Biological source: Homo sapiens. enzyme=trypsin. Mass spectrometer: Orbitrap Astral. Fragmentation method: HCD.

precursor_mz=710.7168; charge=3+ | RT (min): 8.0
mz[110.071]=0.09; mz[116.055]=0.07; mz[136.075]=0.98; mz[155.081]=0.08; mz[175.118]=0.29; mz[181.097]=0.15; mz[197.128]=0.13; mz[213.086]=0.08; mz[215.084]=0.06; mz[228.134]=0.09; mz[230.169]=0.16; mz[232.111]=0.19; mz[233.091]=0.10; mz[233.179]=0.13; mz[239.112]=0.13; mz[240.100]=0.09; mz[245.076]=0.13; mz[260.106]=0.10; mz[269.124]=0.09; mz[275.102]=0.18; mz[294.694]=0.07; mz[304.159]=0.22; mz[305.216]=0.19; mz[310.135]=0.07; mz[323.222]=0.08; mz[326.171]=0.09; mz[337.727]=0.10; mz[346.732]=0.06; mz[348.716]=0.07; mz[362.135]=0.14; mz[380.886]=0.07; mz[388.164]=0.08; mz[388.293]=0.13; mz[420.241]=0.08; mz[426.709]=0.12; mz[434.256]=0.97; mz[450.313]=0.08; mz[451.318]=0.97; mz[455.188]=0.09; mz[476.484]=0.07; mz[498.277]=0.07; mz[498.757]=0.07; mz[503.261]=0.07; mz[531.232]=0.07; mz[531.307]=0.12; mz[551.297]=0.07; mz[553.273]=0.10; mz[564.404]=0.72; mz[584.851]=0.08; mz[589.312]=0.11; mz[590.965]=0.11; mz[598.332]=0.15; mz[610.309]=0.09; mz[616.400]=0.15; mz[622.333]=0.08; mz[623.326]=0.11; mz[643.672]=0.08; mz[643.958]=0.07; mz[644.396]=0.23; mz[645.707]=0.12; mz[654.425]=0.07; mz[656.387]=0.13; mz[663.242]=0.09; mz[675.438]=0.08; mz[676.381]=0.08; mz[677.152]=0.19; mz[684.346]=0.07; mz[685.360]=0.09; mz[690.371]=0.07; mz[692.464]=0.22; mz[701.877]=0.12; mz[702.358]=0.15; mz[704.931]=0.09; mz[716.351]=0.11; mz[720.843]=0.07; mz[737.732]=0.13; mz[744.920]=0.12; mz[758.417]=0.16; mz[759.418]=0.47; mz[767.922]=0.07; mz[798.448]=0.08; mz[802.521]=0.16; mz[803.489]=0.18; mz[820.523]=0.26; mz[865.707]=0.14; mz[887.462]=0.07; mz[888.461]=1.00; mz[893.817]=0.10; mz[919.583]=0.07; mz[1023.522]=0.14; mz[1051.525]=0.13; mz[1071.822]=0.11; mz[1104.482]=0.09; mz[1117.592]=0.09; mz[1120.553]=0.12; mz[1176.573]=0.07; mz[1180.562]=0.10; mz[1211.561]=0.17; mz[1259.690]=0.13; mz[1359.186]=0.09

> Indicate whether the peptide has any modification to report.
Yes, the peptide has a TMTpro tag on the N-terminus, carbamidomethylation on C7 and a TMTpro tag on K12.

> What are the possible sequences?
(tmtpro)-EPIDEYC(cam)VQQLK(tmtpro)
Confidence: high

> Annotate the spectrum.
[(136.075, "imm. Y"), (228.134, "internal-VQ"), (232.111, "internal-C(cam)V-CO"), (245.076, "internal-DE"), (260.106, "internal-C(cam)V"), (326.171, "internal-PID"), (346.732, "y3^2+"), (388.164, "internal-C(cam)VQ"), (434.256, "b1"), (451.318, "y1"), (531.307, "b2"), (564.404, "y2"), (616.400, "a3"), (644.396, "b3"), (675.438, "y3-NH3"), (692.464, "y3"), (759.418, "b4"), (803.489, "y4-NH3"), (820.523, "y4"), (888.461, "b5"), (919.583, "y5"), (1023.522, "a6"), (1051.525, "b6"), (1211.561, "b7")]

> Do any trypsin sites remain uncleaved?
The peptide contains none.

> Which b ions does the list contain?
b1, b2, b3, b4, b5, b6 and b7.

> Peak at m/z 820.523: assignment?
m/z 820.523 represents y4, namely the last 4 residues (QQLK), charge 1+.

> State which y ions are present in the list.
y1, y2, y3, y4 and y5.